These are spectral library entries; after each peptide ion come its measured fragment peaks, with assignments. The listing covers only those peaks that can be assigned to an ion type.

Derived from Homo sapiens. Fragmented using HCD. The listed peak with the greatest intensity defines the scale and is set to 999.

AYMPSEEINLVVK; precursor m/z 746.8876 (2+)
104.053 348 imm(M)
129.102 64 y1-H2O
130.086 70 y1-NH3
136.076 313 imm(Y)
147.113 125 y1
157.097 95 int PS-CO
167.081 32 int PS-H2O
185.092 117 int PS
201.106 25 int MP-CO
207.113 872 a2
217.082 13 int SE
228.134 21 int IN
229.100 33 int MP
235.107 999 b2
246.181 155 y2
296.124 62 int PSE-H2O
314.134 57 int PSE
316.133 25 int MPS
327.202 31 int NLV
345.248 68 y3
366.148 28 b3
443.177 120 int PSEE
458.332 40 y4
470.260 27 int EINL
555.314 35 y10-H2O++
556.261 108 int PSEEI
564.318 629 y10++
572.376 117 y5
629.839 115 y11++
670.303 74 int PSEEIN
685.460 110 y6
814.503 131 y7
943.546 181 y8
1012.565 30 y9-H2O
1030.577 374 y9
1109.621 26 y10-H2O
1110.609 32 y10-NH3
1127.629 983 y10
1258.668 65 y11
Probability correct: 0.99

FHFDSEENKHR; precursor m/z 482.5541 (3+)
110.071 414 imm(H)
120.080 359 imm(F)
156.592 83 y2++
158.092 47 y1-NH3
175.118 576 y1
235.106 77 int FD-CO
257.139 301 a2
263.101 126 int FD
277.660 141 y4++
285.133 999 b2
294.166 75 y2-H2O
312.176 556 y2
333.176 131 y5-H2O++
342.182 43 y5++
400.161 56 int HFD
432.201 85 b3
433.532 310 y10+++
440.271 160 y3
441.211 53 y7-H2O++
441.707 74 y7-NH3++
450.217 291 y7++
499.220 52 y8-NH3++
507.731 140 y8++
537.286 41 y4-NH3
547.229 42 b4
554.313 267 y4
572.263 74 y9-H2O++
572.753 115 y9-NH3++
581.266 350 y9++
649.797 45 y10++
665.348 47 y5-H2O
666.332 43 y5-NH3
683.357 245 y5
812.396 43 y6
899.428 119 y7
1014.454 57 y8
Probability correct: 0.99

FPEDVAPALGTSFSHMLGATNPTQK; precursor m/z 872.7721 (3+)
110.073 72 imm(H)
120.082 154 imm(F)
147.114 59 y1
169.099 57 int AP
199.110 83 int PT
217.136 212 a2
227.105 155 int PE
245.131 171 b2
257.163 50 y2-H2O
258.146 82 y2-NH3
275.174 70 y2
282.184 50 int PAL
342.133 422 int PED
374.174 120 b3
441.202 216 int PEDV
455.266 63 y4-H2O
473.276 314 y4
489.202 306 b4
512.240 258 int PEDVA
560.279 240 a5
587.320 92 y5
588.268 168 b5
599.312 67 y11++
631.315 104 a6
659.309 263 b6
688.367 101 y6
759.410 69 y7
769.874 56 b15-H2O++
778.879 80 b15++
816.428 331 y8
823.748 189 y24+++
827.406 54 b8
838.913 116 y16++
839.416 134 y16++ iso1
844.406 61 b16++
895.458 109 y17++
929.515 292 y9
930.976 53 y18++
970.498 118 y19-H2O++
979.503 999 y19++
1006.015 61 y20-H2O++
1006.508 104 y20-NH3++
1015.023 452 y20++
1060.555 176 y10
1064.555 110 y21++
1122.071 163 y22++
1167.585 102 b12-H2O
1186.593 159 y23++
1197.613 90 y11
1284.651 66 y12
1285.657 73 y12 iso1
Probability correct: 0.99

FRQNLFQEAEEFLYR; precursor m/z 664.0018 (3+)
101.071 130 imm(Q)
102.056 115 imm(E)
120.081 999 imm(F)
175.119 154 y1
276.136 135 int FQ
321.154 114 y2-NH3
338.183 154 y2
451.267 223 y3
546.277 195 b4
598.337 179 y4
631.369 208 a5
659.363 459 b5
727.379 290 y5
806.435 362 b6
856.422 341 y6
927.461 394 y7
1056.500 322 y8
1184.564 106 y9
Probability correct: 0.99